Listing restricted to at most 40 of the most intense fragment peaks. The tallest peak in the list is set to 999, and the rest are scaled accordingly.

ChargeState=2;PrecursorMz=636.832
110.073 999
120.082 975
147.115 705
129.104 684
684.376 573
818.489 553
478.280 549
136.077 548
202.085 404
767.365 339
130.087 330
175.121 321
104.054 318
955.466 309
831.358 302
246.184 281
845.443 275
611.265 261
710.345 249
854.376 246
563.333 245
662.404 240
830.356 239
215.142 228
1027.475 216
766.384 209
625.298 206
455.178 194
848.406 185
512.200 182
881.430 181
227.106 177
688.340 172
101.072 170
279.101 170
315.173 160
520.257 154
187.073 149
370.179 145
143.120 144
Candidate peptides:
1) DAMHGVVGPYVK	very high, 99%
Formula: C57H89N15O16S
Explained intensity: 54%
Bond coverage: 9 of 11
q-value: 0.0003
Protein's organism: Homo sapiens
Measured neutral mass: 1271.649 Da
Order taken from the database: D1-A2, P9-Y10
Marked peaks:
110.073 999 imm. H
120.082 975 n/a
147.115 705 y1
129.104 684 y1-H2O
684.376 573 n/a
818.489 553 y8
478.280 549 y9^2
136.077 548 imm. Y
202.085 404 n/a
767.365 339 b8
130.087 330 y1-NH3
175.121 321 n/a
104.054 318 imm. M
955.466 309 n/a
831.358 302 n/a
246.184 281 y2
845.443 275 n/a
611.265 261 b6
710.345 249 b7
854.376 246 n/a
563.333 245 y5
662.404 240 y6
830.356 239 n/a
215.142 228 n/a
1027.475 216 b10
766.384 209 n/a
625.298 206 n/a
455.178 194 b4
848.406 185 n/a
512.200 182 b5
881.430 181 n/a
227.106 177 n/a
688.340 172 n/a
101.072 170 n/a
279.101 170 n/a
315.173 160 n/a
520.257 154 n/a
187.073 149 b2
370.179 145 n/a
143.120 144 n/a

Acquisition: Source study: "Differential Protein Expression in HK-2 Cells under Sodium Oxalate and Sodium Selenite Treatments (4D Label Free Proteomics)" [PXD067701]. Origin (species): Homo sapiens. Recorded for this sample: strain: HK-2; material: cells. Protease for the digest: trypsin. How were the spectra acquired? On Q Exactive, using HCD.